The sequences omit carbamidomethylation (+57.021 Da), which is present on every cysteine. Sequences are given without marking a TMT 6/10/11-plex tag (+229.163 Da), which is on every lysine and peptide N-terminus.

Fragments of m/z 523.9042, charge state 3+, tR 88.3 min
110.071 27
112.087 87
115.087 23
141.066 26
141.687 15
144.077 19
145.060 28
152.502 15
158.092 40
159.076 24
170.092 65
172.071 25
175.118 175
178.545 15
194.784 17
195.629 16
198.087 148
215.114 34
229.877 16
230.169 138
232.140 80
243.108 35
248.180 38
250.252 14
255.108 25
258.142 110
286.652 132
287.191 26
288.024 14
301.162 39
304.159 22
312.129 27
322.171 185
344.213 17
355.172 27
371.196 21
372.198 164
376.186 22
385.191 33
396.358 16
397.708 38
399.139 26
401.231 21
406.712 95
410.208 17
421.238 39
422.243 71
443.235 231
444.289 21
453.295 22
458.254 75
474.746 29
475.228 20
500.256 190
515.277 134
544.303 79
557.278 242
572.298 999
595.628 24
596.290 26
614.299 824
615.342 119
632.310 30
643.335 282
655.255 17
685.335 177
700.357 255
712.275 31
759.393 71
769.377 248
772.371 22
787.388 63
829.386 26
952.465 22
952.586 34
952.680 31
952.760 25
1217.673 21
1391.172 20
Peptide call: GGGGGGAGSAGGGAAS[+79.9663]GR
Match probability: 99%
Not ruled out: none close
Modified residues: phosphorylation on S16
Chemical formula: C54[13C]4H98N22[15N]O26P
Calculated monoisotopic mass: 1568.6896 Da
Intensity explained: 75%
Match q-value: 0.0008
Protein: Uncharacterized protein (CHLRE_03g204241v5, A0A2K3DZP0)
Position in protein: 326-343
Measured neutral mass: 1568.691 Da
Peak annotations: 175.118 y1 | 232.140 y2 | 399.139 y3 | 655.255 y7 | 712.275 y8 | 287.191 b1 | 344.213 b2 | 401.231 b3 | 458.254 b4 | 515.277 b5 | 572.298 b6 | 643.335 b7 | 700.357 b8 | 787.388 b9 | 158.092 y1-NH3 | 215.114 y2-NH3 | 301.162 y3-H3PO4 | 372.198 y4-H3PO4 | 443.235 y5-H3PO4 | 500.256 y6-H3PO4 | 557.278 y7-H3PO4 | 614.299 y8-H3PO4 | 685.335 y9-H3PO4 | 772.371 y10-H3PO4 | 829.386 y11-H3PO4 | 769.377 b9-H2O | 544.303 a6 | 615.342 a7 | 759.393 a9 | 141.066 int SA-H2O | 145.060 int GS | 159.076 int SA | 172.071 int GGG | 243.108 int GGGA | 112.087 immonium R-NH3 | 230.169 cleaved tag

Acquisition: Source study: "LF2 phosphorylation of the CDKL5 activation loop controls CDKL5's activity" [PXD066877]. Origin (species): Chlamydomonas reinhardtii. Proteins were cut into peptides with trypsin. Fragmentation method: HCD.